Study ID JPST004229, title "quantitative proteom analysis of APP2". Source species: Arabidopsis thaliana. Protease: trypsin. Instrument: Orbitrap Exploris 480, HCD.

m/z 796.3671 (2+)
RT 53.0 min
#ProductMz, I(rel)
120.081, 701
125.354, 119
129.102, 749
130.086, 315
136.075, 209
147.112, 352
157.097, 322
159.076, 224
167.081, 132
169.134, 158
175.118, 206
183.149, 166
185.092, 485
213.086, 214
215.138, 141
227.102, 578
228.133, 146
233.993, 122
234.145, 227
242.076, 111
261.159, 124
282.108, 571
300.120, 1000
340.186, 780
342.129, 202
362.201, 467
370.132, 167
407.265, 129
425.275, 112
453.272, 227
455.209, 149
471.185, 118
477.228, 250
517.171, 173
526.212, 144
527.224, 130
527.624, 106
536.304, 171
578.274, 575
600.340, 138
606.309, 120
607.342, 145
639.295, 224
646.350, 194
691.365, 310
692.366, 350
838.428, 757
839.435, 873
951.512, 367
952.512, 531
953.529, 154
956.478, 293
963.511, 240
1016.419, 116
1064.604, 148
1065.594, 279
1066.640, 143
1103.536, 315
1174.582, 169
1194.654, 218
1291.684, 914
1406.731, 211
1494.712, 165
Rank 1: TGDGSAFDYAAEFLK (99%)
Mods: none
Calculated monoisotopic mass: 1590.7202 Da
Explained intensity: 21%
Backbone bonds with an ion: 8 of 14
Labelled peaks: y1-H2O (129.10); immonium F (120.08); y1 (147.11); y1-NH3 (130.09); y9 (1103.54); y8 (956.48); b2 (159.08); immonium Y (136.08); y4 (536.30); y10 (1174.58); y5 (607.34); y3 (407.27); b6-H2O (471.19)